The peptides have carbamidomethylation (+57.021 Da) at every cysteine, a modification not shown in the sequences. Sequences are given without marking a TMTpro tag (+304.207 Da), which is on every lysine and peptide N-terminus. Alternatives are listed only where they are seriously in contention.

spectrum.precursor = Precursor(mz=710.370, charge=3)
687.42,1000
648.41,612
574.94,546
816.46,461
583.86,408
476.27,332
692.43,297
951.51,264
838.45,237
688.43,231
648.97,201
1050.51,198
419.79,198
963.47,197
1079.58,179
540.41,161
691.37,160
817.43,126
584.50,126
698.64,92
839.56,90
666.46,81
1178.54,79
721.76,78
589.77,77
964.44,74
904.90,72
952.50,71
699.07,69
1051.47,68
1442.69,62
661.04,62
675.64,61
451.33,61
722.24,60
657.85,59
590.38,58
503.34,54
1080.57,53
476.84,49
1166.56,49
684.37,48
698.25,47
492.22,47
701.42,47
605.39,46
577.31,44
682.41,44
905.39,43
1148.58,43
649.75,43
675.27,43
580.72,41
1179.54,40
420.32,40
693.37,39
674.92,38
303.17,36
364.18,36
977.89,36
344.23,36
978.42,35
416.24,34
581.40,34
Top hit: NSANFLQSFEPSSIQR [0.99]
Modified residues: only the fixed ones; Elemental formula: C87[13C]7H146N24[15N]2O30; Theoretical neutral mass: 2128.0874 Da; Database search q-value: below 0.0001; Species: Streptomyces formicae; Observed mass: 2128.088 Da; Stretches of unproven order: N1-A3, Q15-R16
Labelled peaks: 303.17 [y2+], 416.24 [y3+], 503.34 [y4+], 590.38 [y5+], 687.42 [y6+], 344.23 [y6++], 816.46 [y7+], 963.47 [y8+], 1050.51 [y9+], 1178.54 [y10+], 589.77 [y10++], 577.31 [b3+], 691.37 [b4+], 838.45 [b5+], 419.79 [b5++], 951.51 [b6+], 476.27 [b6++], 1079.58 [b7+], 540.41 [b7++], 1166.56 [b8+], 583.86 [b8++], 1442.69 [b10+], 1148.58 [b8-H2O+], 574.94 [b8-H2O++], 648.41 [b9-H2O++], 688.43 [y6+ isotope], 817.43 [y7+ isotope], 839.56 [b5+ isotope], 952.50 [b6+ isotope], 964.44 [y8+ isotope], 1051.47 [y9+ isotope], 1080.57 [b7+ isotope], 1179.54 [y10+ isotope]

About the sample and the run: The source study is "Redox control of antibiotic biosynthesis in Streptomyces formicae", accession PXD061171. In terms of species, the sample is from Streptomyces formicae. Sample conditions: material: whole-cell biomass; medium: SFM agar; time: 5 days growth. Digestion: trypsin. Mass spectrometer: Orbitrap Eclipse. Fragmentation method: CID. Fragment masses are of low resolution, good to about 0.5 m/z.